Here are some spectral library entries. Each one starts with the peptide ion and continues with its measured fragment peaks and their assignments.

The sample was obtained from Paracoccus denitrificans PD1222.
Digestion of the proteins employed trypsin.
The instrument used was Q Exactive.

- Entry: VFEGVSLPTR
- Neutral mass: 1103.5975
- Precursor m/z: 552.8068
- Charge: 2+
[219.15 100](a2) [120.08 87](imm. F) [858.47 70](y8)
[729.43 59](y7) [573.34 51](y5) [247.14 42](b2)
[373.22 25](y3) [86.10 24](imm. L/I) [277.12 15](int(FE))
[175.12 15](y1) [356.19 13](y3-17) [249.12 11](int(FE-28))
[672.41 10](y6) [1005.53 10](y9) [159.09 10]
[183.11 10] [486.31 10](y4) [334.14 9](int(FEG))
[484.27 9] [200.14 8] [110.07 7]
[129.10 6] [671.42 6] [840.46 6](y8-18)
[147.11 6] [405.21 6](a4) [182.13 6]
[84.05 6](imm. E-18) [433.21 6](b4) [84.08 6]
[130.07 5] [187.07 5](int(EG)) [670.35 5]
[104.05 5] [544.30 4](precursor-17^2) [286.14 4](int(EGV))
[101.07 4] [605.38 4] [856.42 4]
[187.09 3]
//
ID confidence: 0.99